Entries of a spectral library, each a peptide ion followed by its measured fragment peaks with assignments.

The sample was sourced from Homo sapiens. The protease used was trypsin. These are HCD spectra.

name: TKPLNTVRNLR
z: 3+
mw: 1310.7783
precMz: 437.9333
productMz: [110.071, 112.087, 129.102, 136.076, 147.113, 157.133, 158.092, 175.119, 177.102, 183.149, 185.128, 211.144, 212.139, 230.150, 325.186, 361.552, 375.235, 402.243, 417.255, 428.243, 493.298, 504.276, 519.807, 524.798, 532.819, 533.312, 541.319, 541.824, 633.318, 640.388, 644.371, 690.341, 741.435, 795.445, 855.478, 872.504, 880.535, 908.528, 926.539, 968.561]
rel: [1, 1, 51, 2, 1, 8, 1, 9, 1, 8, 3, 4, 3, 4, 2, 3, 1, 1, 1, 1, 7, 2, 2, 1, 2, 7, 3, 100, 1, 1, 2, 14, 2, 1, 8, 1, 2, 1, 2, 4]
ion: [null, "imm R-NH3", null, null, null, null, "y1-NH3", "y1", null, "int(PL-CO)", null, "int(PL)", "b2-H2O", "b2", "int(PLN)", "y9 3+", null, "y3", null, "y7-NH3 2+", "y8 2+", null, null, null, "y9-H2O 2+", "y9-NH3 2+", "y4-NH3", "y9 2+", null, "y5-NH3", null, null, "y6-NH3", null, "y7-NH3", "y7", null, null, null, "y8-NH3"]
Estimated probability: 99%

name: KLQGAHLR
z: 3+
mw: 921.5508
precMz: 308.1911
productMz: [110.071, 120.081, 129.103, 130.087, 131.118, 147.113, 175.119, 193.109, 197.165, 202.110, 213.135, 225.099, 242.150, 266.125, 269.107, 270.928, 271.178, 272.136, 277.164, 288.204, 289.163, 302.516, 332.189, 332.680, 338.129, 345.550, 349.162, 356.139, 377.157, 380.217, 394.573, 403.213, 425.263, 478.270, 494.792, 496.300, 553.321, 568.328, 664.354, 681.380]
rel: [46, 33, 46, 24, 23, 19, 45, 14, 12, 11, 26, 17, 8, 9, 33, 15, 10, 8, 10, 53, 20, 8, 39, 64, 14, 15, 10, 27, 11, 16, 9, 23, 30, 13, 8, 13, 100, 9, 19, 32]
ion: ["imm H", null, null, null, null, null, "y1", null, null, null, "y3 2+", null, "int(LQ)", "int(GAH)", null, null, "y2-NH3", null, "y5 2+", "y2", null, "precursor-NH3 3+", null, "y6-NH3 2+", null, null, null, null, null, null, null, null, "y3", null, null, "y4", "y5", null, "y6-NH3", "y6"]
Estimated probability: 99%

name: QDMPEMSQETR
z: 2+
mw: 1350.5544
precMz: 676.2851
productMz: [104.054, 136.076, 181.061, 198.088, 199.109, 216.099, 226.083, 227.068, 227.103, 242.151, 244.094, 249.160, 276.167, 277.156, 282.108, 357.125, 375.133, 489.221, 533.270, 620.301, 667.279, 751.341, 766.356, 846.400, 880.383, 923.629, 946.425, 960.422, 962.420, 977.436, 978.269, 979.432, 998.555, 1060.189, 1074.504, 1075.479, 1108.466, 1109.485, 1180.729, 1235.099]
rel: [15, 24, 5, 5, 10, 4, 22, 6, 18, 5, 42, 22, 12, 12, 4, 11, 15, 23, 3, 16, 19, 26, 3, 5, 19, 3, 4, 6, 4, 100, 3, 14, 3, 3, 10, 11, 15, 8, 3, 3]
ion: ["imm M", null, null, null, "int(PE-CO)", "a2", "b2-H2O", "b2-NH3", "int(PE)", null, "b2", null, "y2", null, null, "b3-H2O", "b3", "y8 2+", "y4", "y5", "precursor-H2O 2+", "y6", null, null, "y7", null, null, null, null, "y8", null, null, null, null, null, null, null, null, null, null]
Estimated probability: 99%

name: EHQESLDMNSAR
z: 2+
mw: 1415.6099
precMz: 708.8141
productMz: [110.072, 129.103, 166.062, 175.119, 176.082, 204.077, 221.104, 231.089, 239.114, 249.099, 250.079, 250.106, 266.125, 267.109, 333.189, 377.157, 378.148, 395.168, 447.232, 449.214, 506.201, 566.760, 575.221, 578.273, 593.230, 598.790, 626.777, 644.290, 690.808, 691.295, 693.299, 699.336, 699.809, 806.385, 893.416, 1004.446, 1022.458, 1132.505, 1133.494, 1150.517]
rel: [38, 7, 14, 27, 10, 6, 58, 6, 8, 100, 10, 8, 15, 92, 8, 39, 8, 29, 9, 9, 17, 8, 8, 45, 7, 7, 8, 16, 8, 26, 32, 6, 26, 19, 49, 10, 50, 8, 29, 51]
ion: ["imm H", null, null, "y1", null, null, null, null, "a2", "b2-H2O", null, null, "int(HQ)", "b2", "y3", "b3-H2O", null, "b3", "y4", null, "b4-H2O", "y10-H2O 2+", null, "y5", "b5-H2O", null, null, "y11 2+", null, null, "y6", null, "precursor-H2O 2+", "y7", "y8", "y9-H2O", "y9", "y10-H2O", "y10-NH3", "y10"]
Estimated probability: 99%